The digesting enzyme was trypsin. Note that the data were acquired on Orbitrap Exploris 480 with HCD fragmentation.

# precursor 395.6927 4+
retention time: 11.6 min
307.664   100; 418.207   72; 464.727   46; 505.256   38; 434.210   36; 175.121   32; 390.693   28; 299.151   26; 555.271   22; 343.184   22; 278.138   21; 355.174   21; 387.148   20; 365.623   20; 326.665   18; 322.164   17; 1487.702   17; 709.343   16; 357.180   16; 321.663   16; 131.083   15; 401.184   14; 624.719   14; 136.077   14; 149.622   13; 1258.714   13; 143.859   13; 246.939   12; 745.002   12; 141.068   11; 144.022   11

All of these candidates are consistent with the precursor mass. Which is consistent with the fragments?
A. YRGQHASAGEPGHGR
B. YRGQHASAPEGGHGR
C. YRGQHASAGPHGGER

The answer is YRGQHASAGPHGGER, option C.

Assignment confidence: secure
Peak labels: 418.207 (y4), 464.727 (b9²⁺), 505.256 (b4), 434.210 (y9²⁺), 175.121 (y1), 390.693 (y8²⁺), 555.271 (y5), 278.138 (y5²⁺), 355.174 (y7²⁺), 326.665 (y6²⁺), 709.343 (y7), 357.180 (b6²⁺), 321.663 (b5²⁺), 401.184 (y4-NH3), 136.077 (imm. Y)